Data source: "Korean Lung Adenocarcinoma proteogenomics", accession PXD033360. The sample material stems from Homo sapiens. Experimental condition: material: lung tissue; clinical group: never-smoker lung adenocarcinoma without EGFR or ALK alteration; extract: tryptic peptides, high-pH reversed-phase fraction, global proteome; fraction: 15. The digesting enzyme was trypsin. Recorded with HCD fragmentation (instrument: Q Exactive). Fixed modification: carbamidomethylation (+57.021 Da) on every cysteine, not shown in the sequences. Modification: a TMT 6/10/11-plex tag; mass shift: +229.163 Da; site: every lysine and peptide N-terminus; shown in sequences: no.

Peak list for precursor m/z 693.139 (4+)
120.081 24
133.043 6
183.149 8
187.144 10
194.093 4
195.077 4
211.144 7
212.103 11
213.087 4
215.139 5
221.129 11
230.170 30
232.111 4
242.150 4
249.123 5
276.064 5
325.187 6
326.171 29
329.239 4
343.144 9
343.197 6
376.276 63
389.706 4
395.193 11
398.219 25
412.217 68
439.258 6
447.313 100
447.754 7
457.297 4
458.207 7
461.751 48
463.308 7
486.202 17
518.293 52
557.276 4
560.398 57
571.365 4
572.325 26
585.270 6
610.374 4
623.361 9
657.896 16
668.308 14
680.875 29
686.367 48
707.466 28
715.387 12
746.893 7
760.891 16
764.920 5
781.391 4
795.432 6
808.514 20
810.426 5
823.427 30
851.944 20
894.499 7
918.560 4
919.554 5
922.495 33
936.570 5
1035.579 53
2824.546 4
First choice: VGADNHVLPLDCVTLQTFLAK - 99%
Backbone bonds with an ion: 18 of 20
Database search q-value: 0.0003
Measured neutral mass: 2768.527 Da
Stretches of unproven order: P9-L10, T14-L15
Identified fragments:
120.081 24 imm(F)
133.043 6 imm(C(cam))
183.149 8 int LP-CO
187.144 10 int TL-CO
194.093 4 none
195.077 4 none
211.144 7 int LP
212.103 11 none
213.087 4 none
215.139 5 int TL
221.129 11 int TF-CO
230.170 30 whole tag
232.111 4 none
242.150 4 int LQ
249.123 5 int TF
276.064 5 int DC
325.187 6 int TLQ-H2O
326.171 29 int PLD
329.239 4 b1
343.144 9 none
343.197 6 int TLQ
376.276 63 y1
389.706 4 none
395.193 11 none
398.219 25 none
412.217 68 b6++
439.258 6 int LPLD
447.313 100 y2
447.754 7 none
457.297 4 b3
458.207 7 none
461.751 48 b7++
463.308 7 none
486.202 17 int PLDC
518.293 52 b8++
557.276 4 none
560.398 57 y3
571.365 4 none
572.325 26 b4
585.270 6 int PLDCV
610.374 4 none
623.361 9 b10++
657.896 16 none
668.308 14 none
680.875 29 b11++
686.367 48 b5
707.466 28 y4
715.387 12 none
746.893 7 none
760.891 16 b12++
764.920 5 none
781.391 4 none
795.432 6 y19+++
808.514 20 y5
810.426 5 b13++
823.427 30 b6
851.944 20 b14-H2O++
894.499 7 a7
918.560 4 y6-H2O
919.554 5 y6-NH3
922.495 33 b7
936.570 5 y6
1035.579 53 b8
2824.546 4 none